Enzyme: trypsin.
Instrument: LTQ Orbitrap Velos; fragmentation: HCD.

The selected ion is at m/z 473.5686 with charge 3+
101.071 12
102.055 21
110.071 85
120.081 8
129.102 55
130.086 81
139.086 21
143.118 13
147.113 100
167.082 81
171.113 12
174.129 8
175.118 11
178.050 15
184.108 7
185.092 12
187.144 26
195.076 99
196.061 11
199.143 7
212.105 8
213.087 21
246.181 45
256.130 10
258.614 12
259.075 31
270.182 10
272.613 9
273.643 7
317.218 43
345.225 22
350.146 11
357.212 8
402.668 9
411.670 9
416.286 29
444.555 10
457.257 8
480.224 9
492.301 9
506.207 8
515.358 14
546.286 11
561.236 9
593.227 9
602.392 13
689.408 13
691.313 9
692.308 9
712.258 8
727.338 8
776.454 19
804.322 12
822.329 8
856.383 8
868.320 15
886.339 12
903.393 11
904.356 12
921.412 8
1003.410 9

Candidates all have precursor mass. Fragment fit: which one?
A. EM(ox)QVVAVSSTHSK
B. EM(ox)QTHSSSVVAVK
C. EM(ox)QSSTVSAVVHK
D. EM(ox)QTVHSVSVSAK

Candidate B: EM(ox)QTHSSSVVAVK. The matched b and y ions number 1 for A, 11 for B, 1 for C and 2 for D.

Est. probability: 99%
Fragment matches:
101.071: imm(Q)
102.055: a1
110.071: imm(H)
129.102: y1-H2O
130.086: y1-NH3
143.118: int VA-CO
147.113: y1
171.113: int VA
199.143: int VV
213.087: b2-CH4SO
246.181: y2
259.075: b2-H2O
270.182: int VVA
317.218: y3
357.212: int SVVA
416.286: y4
457.257: y9++
515.358: y5
602.392: y6
689.408: y7
712.258: b6-H2O
776.454: y8
886.339: b8-H2O
904.356: b8
1003.410: b9